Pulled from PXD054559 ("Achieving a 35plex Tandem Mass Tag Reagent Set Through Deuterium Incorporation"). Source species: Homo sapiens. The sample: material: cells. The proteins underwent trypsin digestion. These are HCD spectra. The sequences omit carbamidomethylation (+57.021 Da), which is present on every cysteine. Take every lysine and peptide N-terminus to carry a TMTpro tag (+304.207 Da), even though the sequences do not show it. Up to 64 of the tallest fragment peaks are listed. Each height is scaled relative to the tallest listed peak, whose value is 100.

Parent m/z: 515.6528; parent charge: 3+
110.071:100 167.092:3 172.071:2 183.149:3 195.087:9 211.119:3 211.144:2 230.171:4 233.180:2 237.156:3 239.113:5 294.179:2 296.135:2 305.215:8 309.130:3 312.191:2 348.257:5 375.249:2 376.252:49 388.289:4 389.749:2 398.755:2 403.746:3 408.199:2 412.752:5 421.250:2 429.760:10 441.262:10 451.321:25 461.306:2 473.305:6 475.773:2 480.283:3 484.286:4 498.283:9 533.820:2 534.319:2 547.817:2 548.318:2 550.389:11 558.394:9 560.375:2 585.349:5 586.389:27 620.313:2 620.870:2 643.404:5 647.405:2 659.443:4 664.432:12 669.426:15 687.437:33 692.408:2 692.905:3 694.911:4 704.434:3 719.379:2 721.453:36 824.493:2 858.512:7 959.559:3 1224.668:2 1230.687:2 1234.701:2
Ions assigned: 451.32 (y_1), 550.39 (y_2), 664.43 (y_3), 721.45 (y_4), 858.51 (y_5), 429.76 (y_5++), 959.56 (y_6), 480.28 (y_6++), 585.35 (y_8++), 376.25 (b_1), 473.31 (b_2), 586.39 (b_3), 687.44 (b_4), 824.49 (b_5), 412.75 (b_5++), 441.26 (b_6++), 498.28 (b_7++), 547.82 (b_8++), 647.41 (y_3-NH3), 421.25 (y_5-NH3++), 669.43 (b_4-H2O), 403.75 (b_5-H2O++), 348.26 (a_1), 558.39 (a_3), 659.44 (a_4), 167.09 (internal HG-CO), 172.07 (internal GN), 183.15 (internal PI-CO), 195.09 (internal HG), 211.12 (internal TH-CO), 211.14 (internal PI), 239.11 (internal TH), 294.18 (internal PIT-H2O), 296.14 (internal THG), 309.13 (internal HGN), 312.19 (internal PIT), 408.20 (internal HGNV), 620.31 (internal PITHGN), 110.07 (immonium H), 305.22 (whole tag), 548.32 (b_8++ iso1)
Rank 1: APITHGNVK - very high
Modifications: only the fixed ones
Monoisotopic mass: 1543.9332 Da
Precursor mass error: +2.2 ppm
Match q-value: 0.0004
Precursor neutral mass: 1543.937 Da